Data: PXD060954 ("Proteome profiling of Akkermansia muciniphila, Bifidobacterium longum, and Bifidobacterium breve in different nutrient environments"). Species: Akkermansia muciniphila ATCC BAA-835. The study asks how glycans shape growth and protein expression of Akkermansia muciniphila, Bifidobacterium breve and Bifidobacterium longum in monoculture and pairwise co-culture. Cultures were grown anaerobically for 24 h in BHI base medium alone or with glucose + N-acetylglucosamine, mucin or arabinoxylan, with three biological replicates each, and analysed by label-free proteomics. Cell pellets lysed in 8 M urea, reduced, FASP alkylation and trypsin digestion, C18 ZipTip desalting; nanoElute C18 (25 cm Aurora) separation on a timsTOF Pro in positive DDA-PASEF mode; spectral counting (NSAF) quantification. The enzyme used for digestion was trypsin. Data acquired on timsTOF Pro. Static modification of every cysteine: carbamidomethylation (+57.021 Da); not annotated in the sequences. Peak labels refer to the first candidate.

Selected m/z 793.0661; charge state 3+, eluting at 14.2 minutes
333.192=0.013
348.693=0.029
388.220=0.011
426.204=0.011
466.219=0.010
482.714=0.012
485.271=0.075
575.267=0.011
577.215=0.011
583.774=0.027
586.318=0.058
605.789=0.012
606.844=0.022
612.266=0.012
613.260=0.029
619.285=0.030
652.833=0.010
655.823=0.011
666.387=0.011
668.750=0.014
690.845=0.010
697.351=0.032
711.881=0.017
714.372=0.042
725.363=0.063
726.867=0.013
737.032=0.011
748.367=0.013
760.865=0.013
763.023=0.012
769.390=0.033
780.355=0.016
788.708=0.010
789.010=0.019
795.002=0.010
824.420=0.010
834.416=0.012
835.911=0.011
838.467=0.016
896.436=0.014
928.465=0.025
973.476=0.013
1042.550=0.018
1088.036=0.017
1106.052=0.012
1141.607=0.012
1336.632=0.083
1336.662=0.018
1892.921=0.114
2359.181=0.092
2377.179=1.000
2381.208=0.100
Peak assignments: y4 at 388.220, y5 at 485.271, y6 at 586.318, y7 at 714.372, y9 at 928.465, y21^3 at 737.032, y22^3 at 769.390, b4 at 426.204, b6 at 612.266, b11^2 at 583.774, b12^2 at 619.285, b13 at 1336.632, b14^2 at 725.363, b17^2 at 896.436, b18 at 1892.921, y7-NH3 at 697.351, y7-H2O^2 at 348.693, b11-NH3^2 at 575.267, parent at 2377.179
Proposed sequence: APQEDAPEKEAAVLDVQTPPSGK
Match confidence: 90%
Competing matches: nothing close
Formula: C102H165N27O38
Monoisotopic mass: 2376.1809 Da
Share of listed intensity explained: 73%
Organism: Akkermansia muciniphila
Neutral mass: 2376.176 Da
Termini: one end was not made by the enzyme
Residues the ladder does not order: Q3-E4, D5-A6, P7-A11, D15-V16, P20-K23